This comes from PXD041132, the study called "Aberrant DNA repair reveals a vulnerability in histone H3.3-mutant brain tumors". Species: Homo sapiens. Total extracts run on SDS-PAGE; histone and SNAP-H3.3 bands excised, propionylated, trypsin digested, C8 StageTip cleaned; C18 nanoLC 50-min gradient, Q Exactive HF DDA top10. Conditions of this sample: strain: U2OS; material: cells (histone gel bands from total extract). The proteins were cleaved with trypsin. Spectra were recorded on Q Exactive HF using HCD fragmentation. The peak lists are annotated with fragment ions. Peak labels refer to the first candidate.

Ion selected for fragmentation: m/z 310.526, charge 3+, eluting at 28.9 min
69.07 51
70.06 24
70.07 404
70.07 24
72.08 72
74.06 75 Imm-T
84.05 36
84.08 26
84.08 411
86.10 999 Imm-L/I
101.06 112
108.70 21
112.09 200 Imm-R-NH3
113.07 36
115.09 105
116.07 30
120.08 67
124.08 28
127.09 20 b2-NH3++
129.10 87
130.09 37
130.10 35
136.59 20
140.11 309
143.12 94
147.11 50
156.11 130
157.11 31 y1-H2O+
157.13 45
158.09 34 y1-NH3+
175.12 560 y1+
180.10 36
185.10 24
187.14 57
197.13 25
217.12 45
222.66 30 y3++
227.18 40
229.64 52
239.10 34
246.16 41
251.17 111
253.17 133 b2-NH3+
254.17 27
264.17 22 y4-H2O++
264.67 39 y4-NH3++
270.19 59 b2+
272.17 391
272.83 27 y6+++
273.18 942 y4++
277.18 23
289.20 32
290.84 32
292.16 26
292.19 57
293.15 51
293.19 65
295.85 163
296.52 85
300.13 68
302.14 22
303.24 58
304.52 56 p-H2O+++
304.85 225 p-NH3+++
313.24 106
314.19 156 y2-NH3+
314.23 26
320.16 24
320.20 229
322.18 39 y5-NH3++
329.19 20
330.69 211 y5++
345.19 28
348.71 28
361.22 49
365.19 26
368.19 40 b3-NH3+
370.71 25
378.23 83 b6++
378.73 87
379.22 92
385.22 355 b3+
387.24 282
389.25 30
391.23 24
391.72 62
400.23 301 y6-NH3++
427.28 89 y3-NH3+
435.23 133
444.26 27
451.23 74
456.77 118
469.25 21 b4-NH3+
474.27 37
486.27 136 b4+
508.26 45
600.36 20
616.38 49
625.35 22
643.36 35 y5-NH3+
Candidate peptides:
* IRDTLRR - 0.90
Mods: none
Formula: C38H72N16O11
Intensity explained: 47%
Bonds covered: 5 of 6
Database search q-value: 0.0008
Organism: Homo sapiens